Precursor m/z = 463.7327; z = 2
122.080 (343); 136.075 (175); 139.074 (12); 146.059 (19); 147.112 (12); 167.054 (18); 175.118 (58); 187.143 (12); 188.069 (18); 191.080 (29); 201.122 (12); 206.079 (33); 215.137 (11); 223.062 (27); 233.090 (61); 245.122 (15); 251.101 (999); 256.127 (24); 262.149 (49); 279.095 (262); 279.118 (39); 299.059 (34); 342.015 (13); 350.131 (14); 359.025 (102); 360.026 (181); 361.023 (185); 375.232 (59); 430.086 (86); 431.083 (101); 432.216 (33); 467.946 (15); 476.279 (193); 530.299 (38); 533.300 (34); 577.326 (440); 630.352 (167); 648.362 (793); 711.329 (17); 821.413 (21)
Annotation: 175.118 [y1], 262.149 [y2], 375.232 [y3], 476.279 [y4], 577.326 [y5], 648.362 [y6], 279.095 [b2], 350.131 [b3], 245.122 [y2-17], 630.352 [y6-18], 251.101 [a2], 187.143 [TL-28 internal], 201.122 [LS internal], 215.137 [TL internal], 136.075 [immonium Y]
Shortlist:
1) DYATTLSR [very strong, 99%]
Modifications: none
Calculated monoisotopic mass: 925.4505 Da
Bond coverage: 6 of 7
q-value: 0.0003
Residues whose order the peaks leave open: D1-Y2

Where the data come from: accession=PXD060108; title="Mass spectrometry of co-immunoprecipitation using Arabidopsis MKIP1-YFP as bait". Sample organism: Arabidopsis thaliana. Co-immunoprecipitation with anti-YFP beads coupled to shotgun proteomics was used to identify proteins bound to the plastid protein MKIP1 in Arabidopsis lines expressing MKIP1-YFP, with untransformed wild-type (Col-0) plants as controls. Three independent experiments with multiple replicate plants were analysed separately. Recorded for this sample: strain: Col-0; extract: anti-YFP co-immunoprecipitate. The protein sample was treated with trypsin for digestion. The spectra were recorded on Q Exactive. Peaks come from MaxQuant's processed lists, in which most multiply charged fragments are given as 1+.